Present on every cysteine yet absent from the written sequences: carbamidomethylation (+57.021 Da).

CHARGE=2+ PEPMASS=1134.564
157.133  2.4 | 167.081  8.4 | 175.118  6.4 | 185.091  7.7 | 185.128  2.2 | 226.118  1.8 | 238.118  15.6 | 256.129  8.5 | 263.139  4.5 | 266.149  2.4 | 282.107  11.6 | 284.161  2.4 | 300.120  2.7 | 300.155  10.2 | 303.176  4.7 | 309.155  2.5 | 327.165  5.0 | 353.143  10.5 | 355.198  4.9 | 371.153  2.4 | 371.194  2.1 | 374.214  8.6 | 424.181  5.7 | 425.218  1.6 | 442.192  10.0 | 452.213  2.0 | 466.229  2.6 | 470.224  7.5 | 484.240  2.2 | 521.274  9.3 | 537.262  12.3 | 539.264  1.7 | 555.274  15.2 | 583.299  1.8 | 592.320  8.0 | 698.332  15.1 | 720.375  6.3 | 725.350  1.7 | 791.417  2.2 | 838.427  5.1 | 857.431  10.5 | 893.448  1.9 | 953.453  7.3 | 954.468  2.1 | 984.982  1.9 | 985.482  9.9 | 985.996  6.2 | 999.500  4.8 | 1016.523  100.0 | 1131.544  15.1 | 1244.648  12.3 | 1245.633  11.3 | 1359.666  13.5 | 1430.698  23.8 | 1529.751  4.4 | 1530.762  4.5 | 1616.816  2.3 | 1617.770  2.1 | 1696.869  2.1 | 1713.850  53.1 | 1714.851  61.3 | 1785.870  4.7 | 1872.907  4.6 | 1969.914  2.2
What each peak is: 1016.523 (y9) | 1714.851 (y16 iso1) | 1713.850 (y16) | 1430.698 (y13) | 238.118 (int(PSA-H2O)) | 555.274 (b6) | 1131.544 (y10) | 1359.666 (y12) | 537.262 (b6-H2O) | 1244.648 (y11) | 282.107 (int(DPS-H2O)) | 857.431 (y16^2) | 300.155 (b3) | 521.274 (y4) | 374.214 (y3) | 256.129 (int(PSA)) | 167.081 (int(PS-H2O)) | 592.320 (y5) | 185.091 (int(PS)) | 470.224 (int(PSVAD)) | 175.118 (y1) | 720.375 (y6) | 838.427 (b9) | 355.198 (int(APSV)) | 999.500 (y9-NH3) | 303.176 (y2) | 1530.762 (b16-H2O) | 1529.751 (y14) | 300.120 (int(DPS)) | 466.229 (b5-H2O) | 266.149 (int(PSV-H2O)) | 157.133 (a2) | 284.161 (int(PSV)) | 371.153 (int(DPSA)) | 1616.816 (y15) | 484.240 (b5) | 791.417 (y7) | 185.128 (b2) | 984.982 (y19^2) | 226.118 (int(PQ))
Match: AIDPSAPSVADLDPQAQAFAQR
Match probability: 0.99
Modifications: none; Chemical formula: C98H154N28O34; Backbone bonds with an ion: 18 of 21; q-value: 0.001; Source protein: NADH-quinone oxidoreductase subunit G (nuoG, Q9I0J6); Location: 461-482; Observed mass: 2267.113 Da; Order not shown by the fragments: A1-I2, P4-S5, P14-Q15

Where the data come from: Organism: Pseudomonas aeruginosa PAO1. Experimental condition: material: cells; medium: M9 minimal medium; time: 16 h (mid-log phase). Proteins were cut into peptides with trypsin. Instrument: Q Exactive.